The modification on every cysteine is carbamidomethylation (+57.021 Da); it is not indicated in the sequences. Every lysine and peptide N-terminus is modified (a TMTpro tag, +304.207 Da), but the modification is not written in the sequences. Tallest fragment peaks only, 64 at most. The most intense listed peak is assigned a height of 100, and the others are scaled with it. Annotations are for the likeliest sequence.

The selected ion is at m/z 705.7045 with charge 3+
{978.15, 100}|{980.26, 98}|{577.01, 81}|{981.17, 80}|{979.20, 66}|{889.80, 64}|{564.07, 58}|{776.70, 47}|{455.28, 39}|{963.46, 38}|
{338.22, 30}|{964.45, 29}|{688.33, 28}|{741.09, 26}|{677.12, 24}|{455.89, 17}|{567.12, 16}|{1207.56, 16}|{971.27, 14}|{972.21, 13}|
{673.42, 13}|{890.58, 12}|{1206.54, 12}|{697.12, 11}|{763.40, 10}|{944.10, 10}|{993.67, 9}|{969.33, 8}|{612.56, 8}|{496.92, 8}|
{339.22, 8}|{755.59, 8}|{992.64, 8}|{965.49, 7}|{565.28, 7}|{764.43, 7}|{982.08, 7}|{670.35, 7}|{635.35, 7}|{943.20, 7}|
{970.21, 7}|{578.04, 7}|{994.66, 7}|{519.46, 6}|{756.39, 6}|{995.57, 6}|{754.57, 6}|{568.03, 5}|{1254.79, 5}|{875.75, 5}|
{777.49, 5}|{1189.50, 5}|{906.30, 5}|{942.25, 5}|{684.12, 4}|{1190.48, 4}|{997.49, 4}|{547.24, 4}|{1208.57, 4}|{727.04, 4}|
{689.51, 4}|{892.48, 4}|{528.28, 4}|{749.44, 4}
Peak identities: y2 +YR = 338.22, y5 +APE = 635.35, y6 +Q = 763.40, y8 +AE = 963.46, y10 +QD = 1206.54, b3^2 +GKD = 455.28, b4^2 +Q = 519.46, b5^2 +D = 577.01, b6^2 +A = 612.56, b7^2 +E = 677.12, b8^2 +Q = 741.09, b9^2 +A = 776.70, b11^2 +PE = 889.80, b12^2 +Y = 971.27, y4-17 = 547.24, y10-17 = 1189.50, y8 M+1 = 964.45, y10-17 M+1 = 1190.48
Leading candidate: GKDQDAEQAPEYR 99%
Molecular formula: C78[13C]14H145N21[15N]4O31
Cleavages seen: 9 of 12
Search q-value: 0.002
Protein match: Myelin-oligodendrocyte glycoprotein (Mog, Q63345)
Position in protein: 81-93
Taxon: Rattus norvegicus
Peptide ends: one end was not made by the enzyme
Order taken from the database: G1-D3, P10-E11

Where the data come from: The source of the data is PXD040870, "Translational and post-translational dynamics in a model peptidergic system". Derived from Rattus norvegicus. Recorded for this sample: strain: Sprague Dawley; material: supraoptic nucleus (neuronal cell bodies); group: treatments mixed within TMT plex: control and 48 h water deprivation; fraction: 13. The protease used was trypsin. Tandem mass spectra were obtained on Orbitrap Fusion Lumos by means of CID fragmentation. Expect fragment mass errors of up to 0.5 m/z.